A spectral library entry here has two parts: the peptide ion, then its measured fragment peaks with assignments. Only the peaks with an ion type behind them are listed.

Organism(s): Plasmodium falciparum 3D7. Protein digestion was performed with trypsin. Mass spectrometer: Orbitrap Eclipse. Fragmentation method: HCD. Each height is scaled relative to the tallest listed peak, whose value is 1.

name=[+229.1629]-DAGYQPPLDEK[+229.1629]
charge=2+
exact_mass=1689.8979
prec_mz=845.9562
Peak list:
136.076,0.10 [Y immonium]
230.170,1.00 [cleaved tag]
345.197,0.09 [b1+]
376.276,0.24 [y1+]
388.239,0.03 [a2+]
416.234,0.03 [b2+]
473.255,0.06 [b3+]
487.308,0.02 [y2-H2O+]
505.318,0.08 [y2+]
608.324,0.05 [a4+]
620.345,0.02 [y3+]
636.319,0.04 [b4+]
764.378,0.02 [b5+]
830.482,0.03 [y5+]
927.532,0.02 [y6+]
Confidence in the match: 99%

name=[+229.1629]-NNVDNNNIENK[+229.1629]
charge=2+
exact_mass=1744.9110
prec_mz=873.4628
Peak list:
229.093,0.05 [internal-NN]
230.170,1.00 [cleaved tag]
316.218,0.09 [a1+]
344.213,0.27 [b1+]
376.276,0.17 [y1+]
430.261,0.15 [a2+]
458.256,0.31 [b2+]
473.292,0.04 [y2-NH3+]
490.319,0.18 [y2+]
529.330,0.12 [a3+]
557.324,0.10 [b3+]
601.351,0.03 [y3-H2O+]
619.361,0.13 [y3+]
655.325,0.03 [b4-NH3+]
672.351,0.23 [b4+]
732.445,0.05 [y4+]
786.394,0.07 [b5+]
846.488,0.03 [y5+]
900.436,0.06 [b6+]
901.438,0.07 [b6+ iso1]
986.483,0.03 [a7+]
987.485,0.03 [a7+ iso1]
997.456,0.04 [b7-NH3+]
998.455,0.05 [b7-NH3+ iso1]
1014.478,0.10 [b7+]
1015.480,0.12 [b7+ iso1]
1074.572,0.03 [y7+]
Confidence in the match: 99%